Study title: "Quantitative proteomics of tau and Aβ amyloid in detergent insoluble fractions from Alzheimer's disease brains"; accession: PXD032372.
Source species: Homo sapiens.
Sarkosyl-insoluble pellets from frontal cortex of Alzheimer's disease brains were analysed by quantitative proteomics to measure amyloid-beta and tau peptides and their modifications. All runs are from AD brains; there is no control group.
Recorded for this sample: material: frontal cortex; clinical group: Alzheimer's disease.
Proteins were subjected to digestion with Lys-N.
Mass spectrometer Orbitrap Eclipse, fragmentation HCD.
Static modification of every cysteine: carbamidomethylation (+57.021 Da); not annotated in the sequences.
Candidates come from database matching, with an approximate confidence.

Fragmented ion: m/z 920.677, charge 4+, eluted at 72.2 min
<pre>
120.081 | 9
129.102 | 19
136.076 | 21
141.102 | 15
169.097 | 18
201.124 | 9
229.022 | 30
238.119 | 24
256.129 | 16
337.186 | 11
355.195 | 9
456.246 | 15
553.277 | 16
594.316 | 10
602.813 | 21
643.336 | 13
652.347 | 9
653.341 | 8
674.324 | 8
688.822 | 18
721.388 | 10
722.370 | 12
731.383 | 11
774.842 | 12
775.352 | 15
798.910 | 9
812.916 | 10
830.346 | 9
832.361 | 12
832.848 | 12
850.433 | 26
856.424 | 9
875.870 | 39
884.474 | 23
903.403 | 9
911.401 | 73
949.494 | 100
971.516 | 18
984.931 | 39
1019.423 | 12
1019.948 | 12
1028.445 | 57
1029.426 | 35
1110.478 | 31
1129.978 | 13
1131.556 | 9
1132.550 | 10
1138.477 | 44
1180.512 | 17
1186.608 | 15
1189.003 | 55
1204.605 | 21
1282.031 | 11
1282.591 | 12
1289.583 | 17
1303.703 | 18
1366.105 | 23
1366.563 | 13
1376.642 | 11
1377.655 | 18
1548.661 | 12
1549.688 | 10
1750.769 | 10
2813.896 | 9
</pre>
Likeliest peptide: KKYSDVEVPASVTGYSFASDGDSGTCSPLRHSFQ [99%]
Calculated mass: 3678.6897 Da | Explained intensity: 80% | Bonds covered: 20 of 33 | Protein's organism: Homo sapiens | Precursor neutral mass: 3678.679 Da | Order taken from the database: Y3-V6, P9-S11, G21-D22, G24-T25, P28-L29, R30-Q34
Peak identities:
<pre>
120.081 | 9 immonium F
129.102 | 19 b(2)++
136.076 | 21 immonium Y
141.102 | 15 int. PA-CO
169.097 | 18 int. PA
201.124 | 9 int. VT
229.022 | 30 ?
238.119 | 24 int. PAS-H2O
256.129 | 16 int. PAS
337.186 | 11 ?
355.195 | 9 int. VPAS
456.246 | 15 int. PASVT
553.277 | 16 ?
594.316 | 10 ?
602.813 | 21 b(11)++
643.336 | 13 b(12)-H2O++
652.347 | 9 b(12)++
653.341 | 8 ?
674.324 | 8 y(5)+
688.822 | 18 y(12)++
721.388 | 10 b(6)+
722.370 | 12 b(14)-H2O++
731.383 | 11 b(14)++
774.842 | 12 y(14)++
775.352 | 15 ?
798.910 | 9 ?
812.916 | 10 b(15)++
830.346 | 9 ?
832.361 | 12 y(15)++
832.848 | 12 ?
850.433 | 26 b(7)+
856.424 | 9 b(16)++
875.870 | 39 y(16)++
884.474 | 23 y(7)+
903.403 | 9 ?
911.401 | 73 y(17)++
949.494 | 100 b(8)+
971.516 | 18 y(8)+
984.931 | 39 y(18)++
1019.423 | 12 y(19)-H2O++
1019.948 | 12 y(19)-NH3++
1028.445 | 57 y(19)++
1029.426 | 35 ?
1110.478 | 31 ?
1129.978 | 13 y(21)-NH3++
1131.556 | 9 y(9)+
1132.550 | 10 y(9)+ 13C
1138.477 | 44 y(21)++
1180.512 | 17 y(22)-NH3++
1186.608 | 15 b(11)-H2O+
1189.003 | 55 y(22)++
1204.605 | 21 b(11)+
1282.031 | 11 ?
1282.591 | 12 ?
1289.583 | 17 y(11)+
1303.703 | 18 b(12)+
1366.105 | 23 y(26)++
1366.563 | 13 ?
1376.642 | 11 y(12)+
1377.655 | 18 y(12)+ 13C
1548.661 | 12 y(14)+
1549.688 | 10 ?
1750.769 | 10 y(16)+
2813.896 | 9 ?
</pre>